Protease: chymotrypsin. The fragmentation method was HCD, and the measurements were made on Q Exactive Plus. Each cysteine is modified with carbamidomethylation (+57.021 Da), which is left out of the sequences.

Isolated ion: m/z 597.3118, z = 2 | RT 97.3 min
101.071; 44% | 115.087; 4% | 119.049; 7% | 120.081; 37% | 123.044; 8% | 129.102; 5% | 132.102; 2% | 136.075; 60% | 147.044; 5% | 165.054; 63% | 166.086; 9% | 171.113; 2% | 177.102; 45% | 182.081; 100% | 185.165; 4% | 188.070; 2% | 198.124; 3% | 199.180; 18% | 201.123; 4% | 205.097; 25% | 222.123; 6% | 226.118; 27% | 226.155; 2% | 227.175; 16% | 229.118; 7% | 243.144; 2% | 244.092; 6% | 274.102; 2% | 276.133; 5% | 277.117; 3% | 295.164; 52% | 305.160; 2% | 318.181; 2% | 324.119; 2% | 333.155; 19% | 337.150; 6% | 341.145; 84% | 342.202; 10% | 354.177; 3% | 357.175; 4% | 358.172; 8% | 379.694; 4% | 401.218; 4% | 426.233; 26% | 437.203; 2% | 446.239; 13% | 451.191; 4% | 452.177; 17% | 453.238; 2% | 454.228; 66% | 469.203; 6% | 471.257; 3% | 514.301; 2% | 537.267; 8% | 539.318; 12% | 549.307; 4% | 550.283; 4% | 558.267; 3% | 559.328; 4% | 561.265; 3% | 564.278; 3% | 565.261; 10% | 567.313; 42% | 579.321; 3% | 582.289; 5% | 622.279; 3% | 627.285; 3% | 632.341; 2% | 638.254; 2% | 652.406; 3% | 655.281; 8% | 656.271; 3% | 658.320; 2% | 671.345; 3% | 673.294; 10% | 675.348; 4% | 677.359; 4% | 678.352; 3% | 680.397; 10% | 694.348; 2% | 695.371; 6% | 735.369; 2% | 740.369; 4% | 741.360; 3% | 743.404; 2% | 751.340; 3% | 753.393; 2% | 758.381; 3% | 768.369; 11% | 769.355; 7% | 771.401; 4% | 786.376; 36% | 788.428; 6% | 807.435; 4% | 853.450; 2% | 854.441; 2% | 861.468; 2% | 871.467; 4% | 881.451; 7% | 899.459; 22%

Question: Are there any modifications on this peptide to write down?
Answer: None to report.

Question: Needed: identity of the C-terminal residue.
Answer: Residue: tyrosine (Y).

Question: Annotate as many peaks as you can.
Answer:
  182.081 y1 +Y
  295.164 y2 +I
  861.468 y7
  205.097 b2 +GF
  333.155 b3 +Q
  558.267 b5 +PQ
  673.294 b6 +D
  786.376 b7 +I
  899.459 b8 +I
  655.281 b6-H2O
  656.271 b6-NH3
  768.369 b7-H2O
  769.355 b7-NH3
  881.451 b8-H2O
  177.102 a2
  305.160 a3
  758.381 a7
  871.467 a8
  341.145 int. PQD
  342.202 int. DII
  354.177 int. QPQ
  357.175 int. QDI
  454.228 int. PQDI
  469.203 int. QPQD
  567.313 int. PQDII
  680.397 int. PQDIII
  101.071 immonium Q
  120.081 immonium F
  136.075 immonium Y

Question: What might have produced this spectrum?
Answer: GFQPQDIIIY - 99%